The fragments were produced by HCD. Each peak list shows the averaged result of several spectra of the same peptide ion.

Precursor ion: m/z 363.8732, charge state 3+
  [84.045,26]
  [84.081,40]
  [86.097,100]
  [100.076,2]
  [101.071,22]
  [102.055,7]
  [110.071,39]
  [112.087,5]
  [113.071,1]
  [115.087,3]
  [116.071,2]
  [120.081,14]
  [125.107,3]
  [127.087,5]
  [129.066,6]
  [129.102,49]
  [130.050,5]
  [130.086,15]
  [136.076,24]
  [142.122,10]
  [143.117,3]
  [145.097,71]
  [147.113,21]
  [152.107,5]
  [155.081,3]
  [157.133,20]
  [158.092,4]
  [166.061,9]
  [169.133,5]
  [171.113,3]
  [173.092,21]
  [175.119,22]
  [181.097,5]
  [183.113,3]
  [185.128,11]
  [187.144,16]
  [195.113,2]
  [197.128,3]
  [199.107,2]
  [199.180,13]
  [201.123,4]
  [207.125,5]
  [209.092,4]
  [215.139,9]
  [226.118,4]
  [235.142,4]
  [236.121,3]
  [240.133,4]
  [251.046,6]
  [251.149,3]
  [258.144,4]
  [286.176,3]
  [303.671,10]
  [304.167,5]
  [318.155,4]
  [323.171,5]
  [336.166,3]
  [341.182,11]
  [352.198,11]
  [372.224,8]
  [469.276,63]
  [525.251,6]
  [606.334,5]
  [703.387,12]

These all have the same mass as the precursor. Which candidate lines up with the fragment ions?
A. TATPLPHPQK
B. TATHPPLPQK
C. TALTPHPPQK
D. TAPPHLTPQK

Which one? C, TALTPHPPQK. b and y ion matches: 5 for A, 3 for B, 10 for C and 3 for D.

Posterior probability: 0.99
Peak identities: y1 147.113, y3 372.224, y4 469.276, y4^2 235.142, y5 606.334, y5^2 303.671, y6 703.387, y6^2 352.198, b2 173.092, b3 286.176, y1-H2O 129.102, y1-NH3 130.086, y2-NH3 258.144, b2-H2O 155.081, a2 145.097, int. AL-CO 157.133, int. TP-CO 171.113, int. TP-H2O 181.097, int. AL 185.128, int. LT-CO 187.144, int. PP 195.113, int. LT-H2O 197.128, int. TP 199.107, int. LT 215.139, int. PQ 226.118, int. TPH-H2O 318.155, int. PPQ 323.171, int. TPH 336.166, Imm-Q-NH3 84.045, Imm-K-NH3 84.081, Imm-L/I 86.097, Imm-Q 101.071, Imm-H 110.071, y5^2+i 304.167